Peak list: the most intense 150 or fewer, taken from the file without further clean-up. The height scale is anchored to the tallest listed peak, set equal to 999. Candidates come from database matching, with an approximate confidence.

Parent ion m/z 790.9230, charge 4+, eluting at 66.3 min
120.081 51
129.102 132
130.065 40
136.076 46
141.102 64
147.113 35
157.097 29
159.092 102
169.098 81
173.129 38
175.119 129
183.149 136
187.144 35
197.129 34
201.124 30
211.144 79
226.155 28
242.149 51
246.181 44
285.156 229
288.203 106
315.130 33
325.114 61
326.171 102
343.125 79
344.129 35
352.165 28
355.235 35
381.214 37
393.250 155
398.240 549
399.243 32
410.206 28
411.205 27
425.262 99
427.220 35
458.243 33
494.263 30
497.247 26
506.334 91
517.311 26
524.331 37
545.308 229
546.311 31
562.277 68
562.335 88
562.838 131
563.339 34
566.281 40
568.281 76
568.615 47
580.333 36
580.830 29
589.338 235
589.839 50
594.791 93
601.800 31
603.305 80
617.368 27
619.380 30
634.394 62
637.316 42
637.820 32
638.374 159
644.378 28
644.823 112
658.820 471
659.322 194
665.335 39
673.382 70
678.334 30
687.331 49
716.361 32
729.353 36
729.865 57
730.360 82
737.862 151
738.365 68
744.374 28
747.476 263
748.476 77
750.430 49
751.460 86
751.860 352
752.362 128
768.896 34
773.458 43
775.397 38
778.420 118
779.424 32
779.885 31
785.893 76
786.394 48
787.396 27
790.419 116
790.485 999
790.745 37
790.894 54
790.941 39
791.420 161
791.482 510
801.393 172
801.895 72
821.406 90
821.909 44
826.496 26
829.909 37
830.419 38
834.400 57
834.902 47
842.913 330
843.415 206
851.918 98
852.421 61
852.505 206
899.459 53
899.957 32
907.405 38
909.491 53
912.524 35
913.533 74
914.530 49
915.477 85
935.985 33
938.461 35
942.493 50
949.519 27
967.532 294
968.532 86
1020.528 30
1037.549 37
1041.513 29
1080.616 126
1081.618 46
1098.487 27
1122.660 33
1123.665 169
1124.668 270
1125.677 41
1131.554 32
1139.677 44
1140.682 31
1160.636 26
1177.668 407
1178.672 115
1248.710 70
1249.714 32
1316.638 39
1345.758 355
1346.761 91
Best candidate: [+43.0058]-APREPAIHSEGQWVTLPAPLDTINVHLR
Probability: 0.99
Elemental formula: C141H222N42O41
Mass error: +1.6 ppm
Intensity explained: 47%
Backbone bonds with an ion: 22 of 27
Species: Homo sapiens
Assignments:
| m/z | ion |
|---|---|
| 658.820 | b_12 2+ |
| 1177.668 | y_10 |
| 1345.758 | y_12 |
| 751.860 | b_13 2+ |
| 842.913 | b_15-H2O 2+ |
| 967.532 | y_8 |
| 589.338 | y_10 2+ |
| 852.505 | y_7 |
| 843.415 | b_15-H2O 2+ M+1 |
| 659.322 | b_12 2+ M+1 |
| 801.393 | b_14 2+ |
| 638.374 | y_5 |
| 183.149 | internal LP-CO |
| 175.119 | y_1 |
| 752.362 | b_13 2+ M+1 |
| 1080.616 | y_9 |
| 778.420 | b_7 |
| 1178.672 | y_10 M+1 |
| 288.203 | y_2 |
| 159.092 | immonium W |
| 326.171 | internal PLD |
| 425.262 | y_3 |
| 851.918 | b_15 2+ |
| 594.791 | b_11 2+ |
| 1346.761 | y_12 M+1 |
| 751.460 | y_6 |
| 968.532 | y_8 M+1 |
| 915.477 | b_8 |
| 169.098 | internal PA |
| 211.144 | internal LP |
| 568.281 | b_15 3+ |
| 801.895 | b_14 2+ M+1 |
| 673.382 | y_12 2+ |
| 1248.710 | y_11 |
| 141.102 | internal PA-CO |
| 852.421 | b_15 2+ M+1 |
| 899.459 | b_16-H2O 2+ |
| 589.839 | y_10 2+ M+1 |
| 750.430 | a_7 |
| 568.615 | b_15 3+ M+1 |
| 1081.618 | y_9 M+1 |
| 566.281 | b_10 2+ |
| 1316.638 | b_12 |
| 665.335 | b_6 |
| 173.129 | internal VT-CO |
| 524.331 | y_4 |
| 580.333 | y_10-H2O 2+ |
| 427.220 | internal PLDT |
| 458.243 | b_8 2+ |
| 315.130 | internal EGQ |
| 1249.714 | y_11 M+1 |
| 899.957 | b_16-H2O 2+ M+1 |
| 1131.554 | b_10 |
| 779.424 | b_7 M+1 |
| 201.124 | internal VT |
| 494.263 | internal PAPLD |
| 580.830 | y_10-H2O 2+ M+1 |
| 949.519 | y_8-H2O |
| 497.247 | b_4 |
| 1160.636 | y_10-NH3 |

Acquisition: Sample organism: Homo sapiens. The sample: clinical group: histologically normal; time: adult; material: natural killer cells; extract: basic reversed-phase peptide fractionation; method: basic reversed-phase fractionation, LTQ Orbitrap Elite; fraction: 27. MS/MS fragmentation: HCD.